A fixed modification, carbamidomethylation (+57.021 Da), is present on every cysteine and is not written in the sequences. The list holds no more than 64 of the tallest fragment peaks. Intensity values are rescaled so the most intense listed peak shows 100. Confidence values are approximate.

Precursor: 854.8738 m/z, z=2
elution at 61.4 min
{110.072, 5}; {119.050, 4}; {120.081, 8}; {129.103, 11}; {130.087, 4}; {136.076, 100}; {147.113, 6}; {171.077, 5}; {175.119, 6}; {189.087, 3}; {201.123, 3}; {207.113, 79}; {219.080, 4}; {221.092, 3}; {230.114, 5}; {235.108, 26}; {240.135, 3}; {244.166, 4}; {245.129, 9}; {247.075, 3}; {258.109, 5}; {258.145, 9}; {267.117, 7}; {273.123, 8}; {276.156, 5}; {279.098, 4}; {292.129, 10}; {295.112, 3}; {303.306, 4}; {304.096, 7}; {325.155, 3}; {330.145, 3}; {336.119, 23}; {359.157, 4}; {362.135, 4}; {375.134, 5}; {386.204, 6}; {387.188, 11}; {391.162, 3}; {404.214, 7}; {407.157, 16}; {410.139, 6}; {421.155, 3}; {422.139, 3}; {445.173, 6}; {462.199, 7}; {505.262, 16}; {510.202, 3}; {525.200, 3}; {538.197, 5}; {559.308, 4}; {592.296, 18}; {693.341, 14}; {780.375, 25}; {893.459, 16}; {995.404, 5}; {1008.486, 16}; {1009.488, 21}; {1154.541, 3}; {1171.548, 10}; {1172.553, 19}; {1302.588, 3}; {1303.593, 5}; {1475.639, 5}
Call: AYGDMYDLSTSTQEK
How sure: high
Molecular formula: C72H109N17O29S | Error: +1.9 ppm | Explained intensity: 76% | Bond coverage: 13 of 14 | Organism: Mus musculus | Measured neutral mass: 1707.733 Da | Stretches of unproven order: A1-Y2
Peak annotations: 129.103 -> y1-H2O, 130.087 -> y1-NH3, 136.076 -> imm. Y, 147.113 -> y1, 171.077 -> internal ST-H2O, 189.087 -> internal ST, 201.123 -> internal LS, 207.113 -> a2, 219.080 -> internal DM-CO, 221.092 -> internal YG, 230.114 -> internal TQ, 235.108 -> b2, 247.075 -> internal DM, 258.109 -> internal QE, 258.145 -> y2-H2O, 267.117 -> internal MY-CO, 276.156 -> y2, 279.098 -> internal YD, 292.129 -> b3, 295.112 -> internal MY, 304.096 -> internal GDM, 336.119 -> internal YGD, 359.157 -> internal TQE, 386.204 -> y3-H2O, 387.188 -> y3-NH3, 404.214 -> y3, 407.157 -> b4, 410.139 -> internal DMY, 505.262 -> y4, 510.202 -> a5, 538.197 -> b5, 592.296 -> y5, 693.341 -> y6, 780.375 -> y7, 893.459 -> y8, 1008.486 -> y9, 1171.548 -> y10, 1302.588 -> y11

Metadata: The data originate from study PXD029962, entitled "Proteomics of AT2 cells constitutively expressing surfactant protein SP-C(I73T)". This one is from Mus musculus. The sample: strain: C57BL/6J; material: isolated lung alveolar type 2 cells; genotype: Sftpc I73T knock-in (I73T/CreERT). Digest: trypsin. Run on Q Exactive HF, fragmented with HCD.